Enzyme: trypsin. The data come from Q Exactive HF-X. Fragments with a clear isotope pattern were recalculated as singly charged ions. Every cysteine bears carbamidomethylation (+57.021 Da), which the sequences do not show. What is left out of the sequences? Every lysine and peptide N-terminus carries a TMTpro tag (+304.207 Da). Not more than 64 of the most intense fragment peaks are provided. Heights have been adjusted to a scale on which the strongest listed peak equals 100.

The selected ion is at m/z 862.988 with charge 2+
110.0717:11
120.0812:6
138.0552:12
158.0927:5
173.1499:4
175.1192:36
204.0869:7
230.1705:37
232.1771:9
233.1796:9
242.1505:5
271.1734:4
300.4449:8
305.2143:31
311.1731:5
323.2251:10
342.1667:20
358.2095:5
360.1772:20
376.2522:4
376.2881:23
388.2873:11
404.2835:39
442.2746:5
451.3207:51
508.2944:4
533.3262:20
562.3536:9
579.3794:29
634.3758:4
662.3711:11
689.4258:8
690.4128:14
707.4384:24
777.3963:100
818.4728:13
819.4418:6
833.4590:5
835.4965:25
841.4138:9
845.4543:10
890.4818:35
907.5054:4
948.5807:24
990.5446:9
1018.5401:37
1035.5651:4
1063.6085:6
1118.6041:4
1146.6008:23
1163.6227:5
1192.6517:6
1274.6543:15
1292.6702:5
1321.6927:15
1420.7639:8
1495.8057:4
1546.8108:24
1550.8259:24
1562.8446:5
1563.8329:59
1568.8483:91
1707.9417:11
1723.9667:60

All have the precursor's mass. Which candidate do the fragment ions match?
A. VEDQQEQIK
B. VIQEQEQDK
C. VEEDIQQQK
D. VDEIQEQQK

Answer: C

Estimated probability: 99%
Labelled peaks: b(4) (777.3963), y(1) (451.3207), b(1) (404.2835), b(6) (1018.5401), b(5) (890.4818), tag ion (305.2143), y(2) (579.3794), y(4) (835.4965), y(3) (707.4384), y(5) (948.5807), a(1) (376.2881), b(7) (1146.6008), b(2) (533.3262), y(8) (1321.6927), b(8) (1274.6543), y(3)-NH3 (690.4128), y(4)-NH3 (818.4728), b(3) (662.3711), y(2)-NH3 (562.3536), a(6) (990.5446), y(3)-H2O (689.4258), y(7) (1192.6517), y(6) (1063.6085), IQ internal (242.1505), a(7) (1118.6041), a(3) (634.3758)